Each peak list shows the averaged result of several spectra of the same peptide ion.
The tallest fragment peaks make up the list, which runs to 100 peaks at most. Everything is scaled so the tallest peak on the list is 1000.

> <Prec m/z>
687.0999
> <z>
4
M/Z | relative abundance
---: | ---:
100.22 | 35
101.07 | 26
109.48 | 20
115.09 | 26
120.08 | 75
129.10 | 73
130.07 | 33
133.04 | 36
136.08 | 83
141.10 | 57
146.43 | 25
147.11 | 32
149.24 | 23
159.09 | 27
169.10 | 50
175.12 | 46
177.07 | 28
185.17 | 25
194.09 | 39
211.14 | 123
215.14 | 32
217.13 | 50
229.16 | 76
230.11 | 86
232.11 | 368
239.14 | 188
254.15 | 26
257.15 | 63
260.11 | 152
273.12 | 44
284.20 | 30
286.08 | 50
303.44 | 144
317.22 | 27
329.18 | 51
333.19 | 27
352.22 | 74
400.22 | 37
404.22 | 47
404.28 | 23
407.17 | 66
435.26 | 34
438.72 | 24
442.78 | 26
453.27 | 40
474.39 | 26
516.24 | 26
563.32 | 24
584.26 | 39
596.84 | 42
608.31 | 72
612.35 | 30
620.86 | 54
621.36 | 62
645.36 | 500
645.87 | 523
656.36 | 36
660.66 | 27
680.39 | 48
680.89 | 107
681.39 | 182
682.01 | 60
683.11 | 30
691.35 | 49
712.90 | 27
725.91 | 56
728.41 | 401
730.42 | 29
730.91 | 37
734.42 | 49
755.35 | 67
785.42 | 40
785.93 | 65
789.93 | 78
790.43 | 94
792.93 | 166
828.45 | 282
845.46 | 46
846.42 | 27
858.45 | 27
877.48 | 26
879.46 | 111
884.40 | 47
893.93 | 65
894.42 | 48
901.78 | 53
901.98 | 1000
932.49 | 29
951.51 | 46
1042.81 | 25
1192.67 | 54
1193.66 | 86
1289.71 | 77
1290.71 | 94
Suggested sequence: ASIGNVKLRLAPDDQPWEM(ox)GFAASR
Reliability: 90%
Formula: C120H189N35O37S | Monoisotopic mass: 2744.3704 Da | Matched intensity: 11%
Fragment matches:
mz,ion
101.07,imm. Q
120.08,imm. F
159.09,imm. W
175.12,y_1
254.15,b_3-H2O
329.18,b_4
333.19,y_3
404.22,y_4
584.26,y_10(2+)
608.31,y_6
621.36,b_17(3+)
691.35,y_7-CH4SO
725.91,b_14(2+)
755.35,y_7
789.93,b_15(2+)
790.43,b_15(2+) iso1
884.40,y_8

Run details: The sample analysed here came from Escherichia coli. Fragmentation: HCD.